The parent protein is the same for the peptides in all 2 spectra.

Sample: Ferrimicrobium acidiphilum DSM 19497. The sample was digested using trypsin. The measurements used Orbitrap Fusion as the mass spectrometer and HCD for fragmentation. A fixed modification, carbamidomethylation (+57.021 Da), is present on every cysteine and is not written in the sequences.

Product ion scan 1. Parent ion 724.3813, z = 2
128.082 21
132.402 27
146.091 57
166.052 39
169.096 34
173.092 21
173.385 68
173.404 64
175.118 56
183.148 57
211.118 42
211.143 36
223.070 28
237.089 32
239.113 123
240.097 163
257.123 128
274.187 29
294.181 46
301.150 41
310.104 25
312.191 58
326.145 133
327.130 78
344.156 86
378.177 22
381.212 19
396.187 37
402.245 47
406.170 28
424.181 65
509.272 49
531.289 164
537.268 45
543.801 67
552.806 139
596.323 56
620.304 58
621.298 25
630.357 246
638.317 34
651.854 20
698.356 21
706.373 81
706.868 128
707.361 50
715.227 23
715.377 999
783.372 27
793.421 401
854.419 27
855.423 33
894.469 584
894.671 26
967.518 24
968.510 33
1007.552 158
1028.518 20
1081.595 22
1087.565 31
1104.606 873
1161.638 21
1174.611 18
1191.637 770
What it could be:
1. QQSPLTYVEQVR (confidence 99%)
Assigned peaks: 715.38 is precursor-H2O++, 1104.61 is y9+, 1191.64 is y10+, 894.47 is y7+, 793.42 is y6+, 630.36 is y5+, 531.29 is y4+, 240.10 is b2-NH3+, 1007.55 is y8+, 552.81 is y9++, 326.15 is b3-H2O+, 257.12 is b2+, 239.11 is b2-H2O+, 344.16 is b3+, 327.13 is b3-NH3+, 543.80 is y9-H2O++, 424.18 is b4-NH3+, 312.19 is int(PLT), 183.15 is int(PL-CO), 175.12 is y1+, 596.32 is y10++, 402.25 is y3+, 294.18 is int(PLT-H2O), 537.27 is b5-NH3+, 211.14 is int(PL), 638.32 is b6-NH3+, 274.19 is y2+, 1174.61 is y10-NH3+

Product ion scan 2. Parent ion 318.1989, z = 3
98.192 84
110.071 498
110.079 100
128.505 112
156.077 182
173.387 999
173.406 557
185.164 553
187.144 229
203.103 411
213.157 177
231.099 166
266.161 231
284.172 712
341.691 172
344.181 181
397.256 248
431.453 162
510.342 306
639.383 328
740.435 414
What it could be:
1. VITELLHK (confidence 99%)
Assigned peaks: 284.17 is y2+, 185.16 is a2+, 110.07 is imm(H), 740.44 is y6+, 203.10 is int(TE-CO), 639.38 is y5+, 510.34 is y4+, 397.26 is y3+, 266.16 is y2-H2O+, 344.18 is int(ITE), 213.16 is b2+, 231.10 is int(TE)

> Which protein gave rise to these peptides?
Prolyl tripeptidyl peptidase (ptpA3, A0A0D8FQ80).

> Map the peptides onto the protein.
VITELLHK (151-158), QQSPLTYVEQVR (574-585).

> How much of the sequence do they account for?
covered=20; length=660 residues; coverage=3%